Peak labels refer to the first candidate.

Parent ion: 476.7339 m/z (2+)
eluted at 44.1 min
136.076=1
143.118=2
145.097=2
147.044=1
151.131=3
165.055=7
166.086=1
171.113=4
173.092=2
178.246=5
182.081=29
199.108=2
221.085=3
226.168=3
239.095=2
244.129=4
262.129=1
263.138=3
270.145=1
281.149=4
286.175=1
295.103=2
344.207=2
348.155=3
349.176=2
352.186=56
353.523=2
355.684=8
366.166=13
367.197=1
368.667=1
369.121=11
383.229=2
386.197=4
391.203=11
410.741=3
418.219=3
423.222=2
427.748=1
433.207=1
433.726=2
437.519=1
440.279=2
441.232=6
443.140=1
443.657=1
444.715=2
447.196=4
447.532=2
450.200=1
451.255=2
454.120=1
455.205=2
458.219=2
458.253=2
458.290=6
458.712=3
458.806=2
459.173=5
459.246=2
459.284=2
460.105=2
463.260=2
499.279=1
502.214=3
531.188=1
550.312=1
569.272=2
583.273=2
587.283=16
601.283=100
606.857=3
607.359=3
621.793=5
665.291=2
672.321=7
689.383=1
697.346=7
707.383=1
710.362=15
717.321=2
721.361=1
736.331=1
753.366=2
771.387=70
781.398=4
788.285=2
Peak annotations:
| m/z | ion |
|---|---|
| 182.081 | y1 +Y |
| 281.149 | y2 +V |
| 352.186 | y3 +A |
| 451.255 | y4 +V |
| 173.092 | b2 +TA |
| 502.214 | b5 +EEA |
| 601.283 | b6 +V |
| 672.321 | b7 +A |
| 771.387 | b8 +V |
| 263.138 | y2-H2O |
| 583.273 | b6-H2O |
| 145.097 | a2 |
| 143.118 | AV-CO internal |
| 171.113 | AV internal |
| 136.076 | imm. Y |
Best match: TAEEAVAVY (99%)
Calculated mass: 951.4549 Da; Intensity explained: 55%; Bond coverage: 5 of 8; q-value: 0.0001; Protein match: Pre-mRNA-processing-splicing factor 8 (PRPF8, Q6P2Q9); Protein positions: 802-810; Precursor neutral mass: 951.453 Da; Order not shown by the fragments: T1-A2, E3-A5

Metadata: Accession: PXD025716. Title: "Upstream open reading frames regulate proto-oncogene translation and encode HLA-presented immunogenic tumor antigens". Biological source: Homo sapiens. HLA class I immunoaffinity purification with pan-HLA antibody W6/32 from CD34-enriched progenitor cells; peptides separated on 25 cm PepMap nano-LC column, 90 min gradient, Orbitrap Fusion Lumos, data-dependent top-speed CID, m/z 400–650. The sample: material: CD34-enriched hematopoietic progenitor cells from mobilized blood; clinical group: benign (no hematological malignancy); extract: HLA class I peptides (W6/32 immunoaffinity); method: nano-LC-MS/MS, Orbitrap Fusion Lumos, CID, positive. Digestion enzyme: none used. The peptide ions were fragmented by CID.